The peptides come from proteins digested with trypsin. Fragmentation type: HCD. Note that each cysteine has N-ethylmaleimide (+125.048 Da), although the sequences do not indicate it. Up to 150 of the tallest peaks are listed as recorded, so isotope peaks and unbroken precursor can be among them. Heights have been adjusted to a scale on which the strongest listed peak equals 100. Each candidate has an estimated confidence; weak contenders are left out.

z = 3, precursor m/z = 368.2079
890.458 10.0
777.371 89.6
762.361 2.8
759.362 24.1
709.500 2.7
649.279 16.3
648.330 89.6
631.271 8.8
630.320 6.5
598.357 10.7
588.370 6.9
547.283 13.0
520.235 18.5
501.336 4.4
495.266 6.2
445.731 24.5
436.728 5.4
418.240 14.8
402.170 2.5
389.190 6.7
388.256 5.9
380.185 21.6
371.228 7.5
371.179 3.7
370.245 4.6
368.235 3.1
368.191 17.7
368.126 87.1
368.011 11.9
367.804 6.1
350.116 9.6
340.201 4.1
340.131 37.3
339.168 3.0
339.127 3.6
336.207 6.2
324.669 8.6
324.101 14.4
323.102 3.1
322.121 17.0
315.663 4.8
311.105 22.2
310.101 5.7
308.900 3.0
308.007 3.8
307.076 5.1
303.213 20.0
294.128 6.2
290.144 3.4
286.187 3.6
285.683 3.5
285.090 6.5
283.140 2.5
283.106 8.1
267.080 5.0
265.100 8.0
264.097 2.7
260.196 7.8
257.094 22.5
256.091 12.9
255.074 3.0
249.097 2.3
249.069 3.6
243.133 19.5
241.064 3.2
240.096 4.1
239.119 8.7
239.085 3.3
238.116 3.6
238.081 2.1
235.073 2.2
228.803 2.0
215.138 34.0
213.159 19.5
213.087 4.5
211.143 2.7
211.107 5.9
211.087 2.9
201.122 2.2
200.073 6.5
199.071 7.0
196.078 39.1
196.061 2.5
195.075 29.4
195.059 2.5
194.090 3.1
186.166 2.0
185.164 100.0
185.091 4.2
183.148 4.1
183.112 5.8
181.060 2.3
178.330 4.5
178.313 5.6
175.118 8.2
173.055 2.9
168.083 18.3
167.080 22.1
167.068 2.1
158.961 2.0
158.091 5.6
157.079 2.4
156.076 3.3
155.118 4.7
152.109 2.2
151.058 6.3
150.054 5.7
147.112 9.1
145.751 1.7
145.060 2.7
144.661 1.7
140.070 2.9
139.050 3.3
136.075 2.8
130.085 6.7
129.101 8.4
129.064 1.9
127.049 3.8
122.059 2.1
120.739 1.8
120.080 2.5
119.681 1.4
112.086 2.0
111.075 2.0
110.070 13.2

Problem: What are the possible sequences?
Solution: LVIETEDRK
Assignment confidence: 99%

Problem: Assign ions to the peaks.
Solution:
mz,ion
185.164,a2
648.330,y5
777.371,y6
215.138,int(IE-CO)
445.731,y7++
759.362,y6-H2O
380.185,y6-H2O++
303.213,y2
213.159,b2
243.133,int(IE)
418.240,y3
547.283,y4
890.458,y7
147.112,y1
324.669,y5++
129.101,y1-H2O
130.085,y1-NH3
389.190,y6++
630.320,y5-H2O
495.266,y8++
436.728,y7-H2O++
315.663,y5-H2O++
286.187,y2-NH3
152.109,y2++
112.086,imm(R-NH3)
186.166,a2 13C

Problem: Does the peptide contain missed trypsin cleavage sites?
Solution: Yes: after R8 (1 in all).

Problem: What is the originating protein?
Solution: Heat shock protein 70 family (Rt10032_c21g6535, A0A511KQ69, Rhodotorula toruloides), residues 577 to 585 (not unique: other genes encoding it, 2).

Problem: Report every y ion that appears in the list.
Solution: y1, y2, y3, y4, y5, y6, y7 and y8.

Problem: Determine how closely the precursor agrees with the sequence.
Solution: theoretical_mz=368.2083; error=-1.0 ppm.